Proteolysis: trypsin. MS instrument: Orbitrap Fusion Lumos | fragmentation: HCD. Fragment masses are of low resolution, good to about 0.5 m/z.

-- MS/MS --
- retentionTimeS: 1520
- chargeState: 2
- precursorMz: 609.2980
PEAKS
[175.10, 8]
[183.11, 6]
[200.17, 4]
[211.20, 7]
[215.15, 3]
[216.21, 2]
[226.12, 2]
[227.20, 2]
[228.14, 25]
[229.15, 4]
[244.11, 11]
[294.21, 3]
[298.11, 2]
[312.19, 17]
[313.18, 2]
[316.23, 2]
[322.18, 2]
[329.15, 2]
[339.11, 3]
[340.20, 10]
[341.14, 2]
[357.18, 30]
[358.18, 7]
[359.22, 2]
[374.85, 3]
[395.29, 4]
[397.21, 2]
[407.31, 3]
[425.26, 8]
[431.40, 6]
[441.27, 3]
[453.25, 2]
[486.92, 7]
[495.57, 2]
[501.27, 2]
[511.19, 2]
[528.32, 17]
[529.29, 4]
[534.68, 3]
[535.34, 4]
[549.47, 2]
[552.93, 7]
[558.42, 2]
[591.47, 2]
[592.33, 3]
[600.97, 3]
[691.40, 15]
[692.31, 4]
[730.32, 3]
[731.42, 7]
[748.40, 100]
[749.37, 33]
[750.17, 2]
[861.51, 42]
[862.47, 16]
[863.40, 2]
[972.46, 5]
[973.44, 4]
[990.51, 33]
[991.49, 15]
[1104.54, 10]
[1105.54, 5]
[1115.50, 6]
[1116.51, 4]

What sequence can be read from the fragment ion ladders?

Precursor m/z = 609.2980, charge = 2+, neutral mass = 1216.581 Da.

The y ladder begins at 19.018 (water plus a proton) and is read from the C-terminus:
y1 175.10: +156.08 = R
y2 312.19: +137.09 = H
y3 441.27: +129.08 = E
y4 528.32: +87.05 = S
y5 691.40: +163.08 = Y
y6 748.40: +57.00 = G
y7 861.51: +113.11 = L/I
y8 990.51: +129.00 = E
y9 1104.54: +114.03 = N
Spacing between the final y ion and MH+: 113.05 = L/I

b series from the N-terminal end, starting value H+ (1.007):
b2 228.14: +227.13 = a mass that would fit A + R, or K/Q + V, or L/I + N
b3 357.18: +129.04 = E

We match the spectrum to LNELGYSEHR, calculated mass 1216.584 Da. The ladders do not distinguish L from I.

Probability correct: 0.99
Matched peaks: 748.40 y6; 861.51 y7; 990.51 y8; 749.37 y6 isotope; 357.18 b3; 228.14 b2; 312.19 y2; 528.32 y4; 862.47 y7 isotope; 991.49 y8 isotope; 691.40 y5; 1104.54 y9; 340.20 b3-NH3; 175.10 y1; 211.20 b2-NH3; 552.93 y9++; 731.42 y6-NH3; 358.18 b3 isotope; 431.40 y7++; 1105.54 y9 isotope; 972.46 y8-H2O; 529.29 y4 isotope; 692.31 y5 isotope; 200.17 a2; 294.21 y2-H2O; 441.27 y3; 339.11 b3-H2O; 374.85 y6++; 730.32 y6-H2O; 453.25 b4-NH3; 511.19 y4-NH3; 329.15 a3